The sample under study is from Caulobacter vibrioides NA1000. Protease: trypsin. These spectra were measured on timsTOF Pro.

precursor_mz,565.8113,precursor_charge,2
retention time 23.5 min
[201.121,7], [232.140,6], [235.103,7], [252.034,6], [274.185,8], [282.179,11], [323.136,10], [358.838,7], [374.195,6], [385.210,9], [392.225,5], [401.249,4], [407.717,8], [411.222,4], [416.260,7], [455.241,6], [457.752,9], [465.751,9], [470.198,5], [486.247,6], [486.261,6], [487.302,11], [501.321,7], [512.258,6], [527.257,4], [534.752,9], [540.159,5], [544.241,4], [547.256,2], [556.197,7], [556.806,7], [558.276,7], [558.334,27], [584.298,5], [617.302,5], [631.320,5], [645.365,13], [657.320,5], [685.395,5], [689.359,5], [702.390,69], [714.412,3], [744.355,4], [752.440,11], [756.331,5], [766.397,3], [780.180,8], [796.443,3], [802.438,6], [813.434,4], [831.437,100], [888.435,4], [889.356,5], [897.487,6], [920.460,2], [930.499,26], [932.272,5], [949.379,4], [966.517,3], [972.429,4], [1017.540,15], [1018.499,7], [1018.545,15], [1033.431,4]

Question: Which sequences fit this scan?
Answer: ISVEGSGVQVR
Match confidence: 99%

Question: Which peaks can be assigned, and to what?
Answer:
- 831.437: y8
- 702.390: y7
- 558.334: y5
- 930.499: y9
- 1017.540: y10
- 1018.545: y10 isotope
- 645.365: y6
- 282.179: b3-H2O
- 465.751: y9++
- 274.185: y2
- 201.121: b2
- 556.806: prec-H2O++
- 501.321: y4
- 486.261: b5
- 411.222: b4-H2O
- 813.434: y8-H2O

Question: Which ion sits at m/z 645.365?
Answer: At m/z 645.365 the ion is y6, which denotes the last 6 residues (SGVQVR), charge 1+.

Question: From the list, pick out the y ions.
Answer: y2, y4, y5, y6, y7, y8, y9 and y10.

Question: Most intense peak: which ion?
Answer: m/z 831.437 = y8; the last 8 residues (EGSGVQVR), charge 1+.